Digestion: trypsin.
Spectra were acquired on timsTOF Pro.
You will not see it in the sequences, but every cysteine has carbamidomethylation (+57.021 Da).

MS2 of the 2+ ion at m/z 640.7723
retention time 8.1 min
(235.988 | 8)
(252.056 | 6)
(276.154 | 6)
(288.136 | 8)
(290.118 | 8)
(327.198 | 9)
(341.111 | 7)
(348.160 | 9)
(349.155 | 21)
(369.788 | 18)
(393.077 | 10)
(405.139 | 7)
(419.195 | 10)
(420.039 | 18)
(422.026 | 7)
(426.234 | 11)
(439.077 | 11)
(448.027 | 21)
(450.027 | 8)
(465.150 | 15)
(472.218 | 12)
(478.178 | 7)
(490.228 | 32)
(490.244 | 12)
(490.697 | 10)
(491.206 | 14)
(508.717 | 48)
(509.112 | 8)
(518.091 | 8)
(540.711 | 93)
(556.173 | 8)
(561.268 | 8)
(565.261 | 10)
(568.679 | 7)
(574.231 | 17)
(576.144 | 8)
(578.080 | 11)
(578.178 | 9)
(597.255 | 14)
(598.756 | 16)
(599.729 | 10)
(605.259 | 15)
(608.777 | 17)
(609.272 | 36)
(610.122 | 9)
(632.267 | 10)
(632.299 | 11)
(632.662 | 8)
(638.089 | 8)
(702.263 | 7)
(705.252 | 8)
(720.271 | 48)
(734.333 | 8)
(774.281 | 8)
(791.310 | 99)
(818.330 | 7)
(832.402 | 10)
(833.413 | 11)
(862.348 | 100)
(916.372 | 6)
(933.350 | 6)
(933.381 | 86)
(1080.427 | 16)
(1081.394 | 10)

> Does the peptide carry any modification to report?
Yes. Modification(s): oxidation on M3.

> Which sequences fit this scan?
- SLM[Oxidation]AAADNDGDGK (99%)

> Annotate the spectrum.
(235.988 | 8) n/a
(252.056 | 6) n/a
(276.154 | 6) n/a
(288.136 | 8) n/a
(290.118 | 8) n/a
(327.198 | 9) n/a
(341.111 | 7) n/a
(348.160 | 9) b3+
(349.155 | 21) n/a
(369.788 | 18) n/a
(393.077 | 10) n/a
(405.139 | 7) n/a
(419.195 | 10) b4+
(420.039 | 18) n/a
(422.026 | 7) n/a
(426.234 | 11) b5-CH4SO+
(439.077 | 11) n/a
(448.027 | 21) n/a
(450.027 | 8) n/a
(465.150 | 15) n/a
(472.218 | 12) b5-H2O+
(478.178 | 7) n/a
(490.228 | 32) b5+
(490.244 | 12) n/a
(490.697 | 10) n/a
(491.206 | 14) y5+
(508.717 | 48) y11-CH4SO++
(509.112 | 8) n/a
(518.091 | 8) n/a
(540.711 | 93) y11++
(556.173 | 8) n/a
(561.268 | 8) b6+
(565.261 | 10) n/a
(568.679 | 7) n/a
(574.231 | 17) n/a
(576.144 | 8) n/a
(578.080 | 11) n/a
(578.178 | 9) n/a
(597.255 | 14) y12++
(598.756 | 16) n/a
(599.729 | 10) n/a
(605.259 | 15) y6+
(608.777 | 17) n/a
(609.272 | 36) n/a
(610.122 | 9) n/a
(632.267 | 10) precursor-NH3++
(632.299 | 11) n/a
(632.662 | 8) n/a
(638.089 | 8) n/a
(702.263 | 7) y7-H2O+
(705.252 | 8) n/a
(720.271 | 48) y7+
(734.333 | 8) n/a
(774.281 | 8) y8-NH3+
(791.310 | 99) y8+
(818.330 | 7) n/a
(832.402 | 10) n/a
(833.413 | 11) n/a
(862.348 | 100) y9+
(916.372 | 6) y10-NH3+
(933.350 | 6) n/a
(933.381 | 86) y10+
(1080.427 | 16) y11+
(1081.394 | 10) n/a

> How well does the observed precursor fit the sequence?
Since the calculated m/z is 640.7748, the error works out to -3.9 ppm.

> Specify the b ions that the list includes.
b3, b4, b5 and b6.

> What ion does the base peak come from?
The signal at m/z 862.348 is annotated y9+: the last 9 residues (AADNDGDGK), charge 1+.